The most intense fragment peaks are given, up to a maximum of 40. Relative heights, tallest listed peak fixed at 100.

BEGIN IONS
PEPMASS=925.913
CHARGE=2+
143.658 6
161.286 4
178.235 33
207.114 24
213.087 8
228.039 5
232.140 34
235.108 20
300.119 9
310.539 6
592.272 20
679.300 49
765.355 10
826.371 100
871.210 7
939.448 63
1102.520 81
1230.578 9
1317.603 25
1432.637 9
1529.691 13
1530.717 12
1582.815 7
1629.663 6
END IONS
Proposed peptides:
1) SFSPDSQYIFSGSTDGR - 99%
PTMs: none
Intensity explained: 85%
Observed mass: 1849.811 Da
Peptide ends: one end was not made by the enzyme
Identified fragments: 826.371 = y8 | 1102.520 = y10 | 939.448 = y9 | 679.300 = y7 | 232.140 = y2 | 1317.603 = y12 | 207.114 = a2 | 235.108 = b2 | 592.272 = y6 | 1529.691 = y14 | 765.355 = y14(2+) | 1230.578 = y11 | 1432.637 = y13 | 300.119 = internal-SPD | 213.087 = internal-PD

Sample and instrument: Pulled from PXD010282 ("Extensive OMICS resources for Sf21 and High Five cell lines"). Organisms in this study: Spodoptera frugiperda and Trichoplusia ni. The sample: strain: High Five; material: cells; extract: tryptic peptides, high pH reversed-phase prefractionated; method: MaxQuant Andromeda peak list, HCD FTMS. For digestion, trypsin was used. Fragments with a clear isotope pattern were recalculated as singly charged ions.